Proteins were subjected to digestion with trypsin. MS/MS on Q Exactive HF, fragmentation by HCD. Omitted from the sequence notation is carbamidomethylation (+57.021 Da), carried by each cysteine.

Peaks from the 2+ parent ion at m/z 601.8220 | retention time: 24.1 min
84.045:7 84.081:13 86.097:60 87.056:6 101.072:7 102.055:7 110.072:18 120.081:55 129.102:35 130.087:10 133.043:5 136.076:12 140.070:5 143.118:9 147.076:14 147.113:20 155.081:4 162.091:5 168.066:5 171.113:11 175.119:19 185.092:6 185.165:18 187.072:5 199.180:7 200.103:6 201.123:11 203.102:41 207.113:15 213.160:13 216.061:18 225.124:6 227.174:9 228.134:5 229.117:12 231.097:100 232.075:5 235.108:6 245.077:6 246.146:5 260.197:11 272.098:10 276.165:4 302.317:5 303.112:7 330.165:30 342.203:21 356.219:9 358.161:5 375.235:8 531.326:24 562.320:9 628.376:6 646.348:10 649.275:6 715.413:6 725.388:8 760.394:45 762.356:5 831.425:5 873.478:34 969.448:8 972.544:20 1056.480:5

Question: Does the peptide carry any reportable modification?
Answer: No, none to report.

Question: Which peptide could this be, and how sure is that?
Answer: TEVINDGVVTR
Reliability: very high, 99%

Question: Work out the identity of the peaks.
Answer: b2 231.097; immonium L/I 86.097; y7 760.394; a2 203.102; y8 873.478; b3 330.165; y5 531.326; int. EVI 342.203; y9 972.544; y1 175.119; int. VI-CO 185.165; int. VI 213.160; int. EV 229.117; int. VT 201.123; y6 646.348; y3 375.235; immonium E 102.055; immonium E-H2O 84.045; immonium N 87.056; int. IN 228.134; y2 276.165

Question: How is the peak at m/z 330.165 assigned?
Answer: m/z 330.165 is b3: the first 3 residues (TEV), charge 1+.

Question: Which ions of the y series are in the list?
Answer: y1, y2, y3, y5, y6, y7, y8 and y9.

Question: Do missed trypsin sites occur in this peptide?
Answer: The peptide contains none.